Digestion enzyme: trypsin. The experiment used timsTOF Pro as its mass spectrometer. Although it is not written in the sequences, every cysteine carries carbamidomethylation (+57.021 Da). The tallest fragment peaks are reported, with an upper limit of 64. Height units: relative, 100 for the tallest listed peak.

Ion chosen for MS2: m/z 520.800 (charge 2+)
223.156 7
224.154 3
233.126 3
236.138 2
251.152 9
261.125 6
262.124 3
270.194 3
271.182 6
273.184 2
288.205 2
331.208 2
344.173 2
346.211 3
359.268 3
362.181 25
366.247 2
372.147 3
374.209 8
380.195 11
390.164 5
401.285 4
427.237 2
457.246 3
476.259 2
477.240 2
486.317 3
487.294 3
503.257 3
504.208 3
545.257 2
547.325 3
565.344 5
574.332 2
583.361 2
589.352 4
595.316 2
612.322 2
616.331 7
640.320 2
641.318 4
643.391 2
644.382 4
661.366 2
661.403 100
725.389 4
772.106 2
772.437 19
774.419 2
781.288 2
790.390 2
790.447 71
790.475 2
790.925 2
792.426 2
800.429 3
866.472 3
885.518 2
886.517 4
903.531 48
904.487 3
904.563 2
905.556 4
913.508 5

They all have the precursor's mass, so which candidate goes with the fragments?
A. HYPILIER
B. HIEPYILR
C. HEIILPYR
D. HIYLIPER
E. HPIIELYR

B, HIEPYILR.

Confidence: firm
Ion assignments:
661.40,y5
790.45,y6
903.53,y7
362.18,b3-H2O
772.44,y6-H2O
380.20,b3
251.15,b2
374.21,int(PYI)
223.16,a2
261.13,int(PY)
390.16,int(EPY)
886.52,y7-NH3
401.29,y3
644.38,y5-NH3
487.29,int(PYIL)
270.19,y2-H2O
547.33,y4-NH3
233.13,int(PY-CO)
866.47,b7
331.21,y5++
640.32,b5
885.52,y7-H2O
288.21,y2
477.24,b4